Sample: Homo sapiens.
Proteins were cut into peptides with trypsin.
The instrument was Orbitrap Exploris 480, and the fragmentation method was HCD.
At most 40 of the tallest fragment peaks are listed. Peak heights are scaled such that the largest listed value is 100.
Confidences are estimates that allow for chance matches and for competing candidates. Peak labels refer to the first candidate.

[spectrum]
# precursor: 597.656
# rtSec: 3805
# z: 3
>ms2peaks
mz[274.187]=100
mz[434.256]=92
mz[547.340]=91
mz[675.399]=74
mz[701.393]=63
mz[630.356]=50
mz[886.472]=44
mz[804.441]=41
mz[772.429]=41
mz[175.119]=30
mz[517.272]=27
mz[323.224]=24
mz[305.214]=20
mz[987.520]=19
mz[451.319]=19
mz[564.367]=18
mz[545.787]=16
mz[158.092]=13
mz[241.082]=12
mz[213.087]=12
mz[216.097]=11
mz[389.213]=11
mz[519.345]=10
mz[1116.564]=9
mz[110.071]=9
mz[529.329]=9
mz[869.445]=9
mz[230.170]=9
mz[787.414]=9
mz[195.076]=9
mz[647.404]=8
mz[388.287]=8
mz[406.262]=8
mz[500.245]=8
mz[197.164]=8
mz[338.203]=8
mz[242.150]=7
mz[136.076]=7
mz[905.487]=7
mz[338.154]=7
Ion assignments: 175.119 y1; 274.187 y2; 389.213 y3; 517.272 y4; 630.356 y5; 701.393 y6; 772.429 y7; 886.472 y8; 987.520 y9; 1116.564 y10; 434.256 b1; 547.340 b2; 675.399 b3; 804.441 b4; 905.487 b5; 158.092 y1-NH3; 500.245 y4-NH3; 869.445 y8-NH3; 529.329 b2-H2O; 787.414 b4-NH3; 406.262 a1; 519.345 a2; 647.404 a3; 216.097 internal TN; 242.150 internal LQ; 305.214 tag ion
Plausible peptides:
* [+304.2071]-ELQETNAALQDVR, probability 0.99
Mods: a TMTpro tag on the N-terminus
Intensity explained: 83%
Bonds covered: 12 of 12
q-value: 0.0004
Precursor neutral mass: 1789.946 Da
Residues the ladder does not order: none